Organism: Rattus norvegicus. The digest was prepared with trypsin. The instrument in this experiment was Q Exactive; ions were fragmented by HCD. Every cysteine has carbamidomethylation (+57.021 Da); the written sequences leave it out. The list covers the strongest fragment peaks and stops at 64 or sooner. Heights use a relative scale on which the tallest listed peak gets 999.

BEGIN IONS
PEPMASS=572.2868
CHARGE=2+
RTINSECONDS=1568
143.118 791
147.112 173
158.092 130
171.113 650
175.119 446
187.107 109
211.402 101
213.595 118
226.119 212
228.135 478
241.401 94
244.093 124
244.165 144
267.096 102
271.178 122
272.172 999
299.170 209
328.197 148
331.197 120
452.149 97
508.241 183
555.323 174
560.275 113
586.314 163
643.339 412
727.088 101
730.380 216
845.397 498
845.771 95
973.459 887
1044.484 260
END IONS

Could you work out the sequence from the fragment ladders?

The neutral mass of the precursor (m/z 572.2868, 2+) is 1142.559 Da.

y ladder, read from the C-terminal end, beginning with water plus a proton (19.018):
y1 147.112: +128.094 = K
y2 244.165: +97.053 = P
y3 331.197: +87.032 = S
y 643.339: +312.142 = a gap, left open
y 730.380: +87.041 = S
y 845.397: +115.017 = D
y 973.459: +128.062 = a gap that could be Q, or A + G
y 1044.484: +71.025 = A
Interval from the last y ion to the full peptide (MH+): 99.08 = V

b ions read from the N-terminal end; the starting point is a proton (1.007):
b2 171.113: +170.106 = a gap that could be A + V, or G + L/I
b3 228.135: +57.022 = G
b4 299.170: +71.035 = A

Reading, N- to C-terminus: VAGADS[gap 312.142]SPK (unresolved stretches are given as masses).

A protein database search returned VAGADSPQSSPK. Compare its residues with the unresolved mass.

312.142 = PQS (calculated 312.143)
The peptide's calculated mass is 1142.557 Da.

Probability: 0.99
Ions assigned:
973.459 → y10
143.118 → a2
171.113 → b2
845.397 → y8
228.135 → b3
643.339 → y6
1044.484 → y11
730.380 → y7
226.119 → int. PQ
299.170 → b4
147.112 → y1
244.165 → y2
244.093 → int. GAD
271.178 → a4
331.197 → y3